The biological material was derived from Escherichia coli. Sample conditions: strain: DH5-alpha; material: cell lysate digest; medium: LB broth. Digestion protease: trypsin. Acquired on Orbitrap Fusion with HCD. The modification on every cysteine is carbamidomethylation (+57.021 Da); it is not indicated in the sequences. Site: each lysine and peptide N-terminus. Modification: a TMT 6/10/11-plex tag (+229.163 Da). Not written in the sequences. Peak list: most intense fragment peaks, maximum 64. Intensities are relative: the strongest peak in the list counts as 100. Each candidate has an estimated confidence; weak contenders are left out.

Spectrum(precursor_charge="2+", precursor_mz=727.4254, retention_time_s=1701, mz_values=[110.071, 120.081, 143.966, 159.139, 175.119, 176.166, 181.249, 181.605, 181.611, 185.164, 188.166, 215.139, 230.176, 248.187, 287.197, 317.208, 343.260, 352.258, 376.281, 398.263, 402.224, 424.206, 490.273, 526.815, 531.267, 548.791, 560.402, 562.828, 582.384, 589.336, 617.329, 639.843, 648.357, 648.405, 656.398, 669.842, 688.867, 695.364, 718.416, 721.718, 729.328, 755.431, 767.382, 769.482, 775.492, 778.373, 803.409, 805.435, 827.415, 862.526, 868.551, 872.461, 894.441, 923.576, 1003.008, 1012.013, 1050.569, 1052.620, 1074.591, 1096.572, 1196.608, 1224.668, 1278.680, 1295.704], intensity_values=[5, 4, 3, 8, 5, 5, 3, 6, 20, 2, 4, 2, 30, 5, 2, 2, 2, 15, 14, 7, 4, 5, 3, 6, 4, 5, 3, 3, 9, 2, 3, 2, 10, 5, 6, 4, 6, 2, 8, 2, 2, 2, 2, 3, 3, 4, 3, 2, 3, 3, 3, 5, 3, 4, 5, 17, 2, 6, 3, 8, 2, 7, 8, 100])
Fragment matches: b1 287.197, y1 376.281, b2 402.224, y7 2+ 526.815, b3 531.267, y3 560.402, precursor-H2O 2+ 718.416, b6 894.441, y6 923.576, y7 1052.620
Shortlist: {"GDEVIELAK plus a sodium ion in place of a proton (+21.982 Da), site not determined": "30%", "other": "70%"}
Measured neutral mass: 1452.836 Da